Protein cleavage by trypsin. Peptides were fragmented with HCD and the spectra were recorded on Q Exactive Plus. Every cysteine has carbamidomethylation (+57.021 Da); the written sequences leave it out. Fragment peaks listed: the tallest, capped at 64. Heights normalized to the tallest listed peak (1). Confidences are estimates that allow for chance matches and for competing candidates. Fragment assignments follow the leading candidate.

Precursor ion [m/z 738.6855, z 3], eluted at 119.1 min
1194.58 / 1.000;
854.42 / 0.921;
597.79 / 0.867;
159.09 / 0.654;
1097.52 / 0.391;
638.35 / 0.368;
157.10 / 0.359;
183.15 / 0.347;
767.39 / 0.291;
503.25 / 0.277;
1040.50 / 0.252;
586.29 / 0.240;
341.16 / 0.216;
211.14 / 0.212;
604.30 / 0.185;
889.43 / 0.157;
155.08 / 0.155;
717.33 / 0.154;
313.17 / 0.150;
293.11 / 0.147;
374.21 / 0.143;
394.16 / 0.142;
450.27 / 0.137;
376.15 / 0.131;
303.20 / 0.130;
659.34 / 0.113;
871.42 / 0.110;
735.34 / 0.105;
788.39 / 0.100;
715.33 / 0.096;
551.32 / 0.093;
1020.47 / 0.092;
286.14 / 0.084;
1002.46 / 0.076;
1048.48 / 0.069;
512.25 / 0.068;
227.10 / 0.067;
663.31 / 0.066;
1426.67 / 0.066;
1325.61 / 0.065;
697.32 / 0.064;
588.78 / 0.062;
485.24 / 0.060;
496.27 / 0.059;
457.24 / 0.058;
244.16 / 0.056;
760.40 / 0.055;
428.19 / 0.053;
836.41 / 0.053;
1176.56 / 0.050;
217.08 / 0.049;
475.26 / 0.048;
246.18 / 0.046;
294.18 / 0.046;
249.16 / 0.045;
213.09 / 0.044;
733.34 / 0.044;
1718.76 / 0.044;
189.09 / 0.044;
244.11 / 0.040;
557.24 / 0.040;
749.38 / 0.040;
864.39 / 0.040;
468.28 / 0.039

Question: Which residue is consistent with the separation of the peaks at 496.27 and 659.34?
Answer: With a residue mass of 163.06, tyrosine (Y) matches the gap of 163.07.

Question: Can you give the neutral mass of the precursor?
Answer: 2213.035 Da. Working: subtract the proton mass 1.00728 from the m/z, then multiply by 3.

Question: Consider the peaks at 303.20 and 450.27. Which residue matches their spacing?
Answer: The spacing of 147.07 matches phenylalanine (F), whose residue mass is 147.07.

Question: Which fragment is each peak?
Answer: 246.18 y2 | 303.20 y3 | 450.27 y4 | 551.32 y5 | 638.35 y6 | 767.39 y7 | 854.42 y8 | 1040.50 y9 | 1097.52 y10 | 1194.58 y11 | 597.79 y11^2 | 1325.61 y12 | 663.31 y12^2 | 1426.67 y13 | 1718.76 y15 | 157.10 b2 | 286.14 b3 | 496.27 b5 | 659.34 b6 | 788.39 b7 | 889.43 b8 | 1020.47 b9 | 749.38 y7-H2O | 836.41 y8-H2O | 512.25 y9-NH3^2 | 1176.56 y11-H2O | 588.78 y11-H2O^2 | 871.42 b8-H2O | 1002.46 b9-H2O | 468.28 a5 | 155.08 int PG | 183.15 int PI-CO | 189.09 int ST | 211.14 int PI | 217.08 int SE | 227.10 int EP | 244.11 int GW | 293.11 int YE | 341.16 int PGW | 374.21 int PIY | 376.15 int YET-H2O | 394.16 int YET | 428.19 int PGWS | 503.25 int EPIY | 557.24 int PGWSE | 604.30 int PIYET | 735.34 int PIYETM | 159.09 immonium W

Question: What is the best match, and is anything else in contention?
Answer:
  GVEPIYETMPGWSESTFGVK [almost certain, 99%]

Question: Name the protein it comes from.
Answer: Adenylosuccinate synthetase (purA, P0A7D6, Escherichia coli), residues 368 to 387.

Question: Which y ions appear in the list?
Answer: y2, y3, y4, y5, y6, y7, y8, y9, y10, y11, y12, y13 and y15.